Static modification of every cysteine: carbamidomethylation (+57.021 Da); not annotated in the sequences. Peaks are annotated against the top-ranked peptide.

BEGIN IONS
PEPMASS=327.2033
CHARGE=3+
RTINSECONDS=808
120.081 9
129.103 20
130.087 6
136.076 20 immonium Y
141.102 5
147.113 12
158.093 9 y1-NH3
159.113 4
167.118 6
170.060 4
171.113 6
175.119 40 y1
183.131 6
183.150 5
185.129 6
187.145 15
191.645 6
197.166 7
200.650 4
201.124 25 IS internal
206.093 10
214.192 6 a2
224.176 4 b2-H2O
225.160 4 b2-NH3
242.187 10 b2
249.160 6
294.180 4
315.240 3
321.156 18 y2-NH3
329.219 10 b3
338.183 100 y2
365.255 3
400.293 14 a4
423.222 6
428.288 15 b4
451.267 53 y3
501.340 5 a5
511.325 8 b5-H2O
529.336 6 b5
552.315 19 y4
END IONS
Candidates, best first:
1. KISVTIYR - 0.99
Modified residues: none
Formula: C45H78N12O12
Monoisotopic mass: 978.5862 Da
Error: +1.9 ppm
Matched intensity: 71%
Bond coverage: 6 of 7
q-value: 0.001
Protein match: Plasmodium RESA N-terminal domain-containing protein (PF3D7_1102500, Q8IIX5)
Protein positions: 471-478
Taxon: Plasmodium falciparum

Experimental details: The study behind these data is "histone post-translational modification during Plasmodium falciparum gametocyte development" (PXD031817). The biological material was derived from Plasmodium falciparum 3D7. Sample details: strain: 3D7; material: gametocytes; extract: acid-extracted histones, in-gel digest. Enzyme used for proteolysis: trypsin. Acquired on Q Exactive Plus.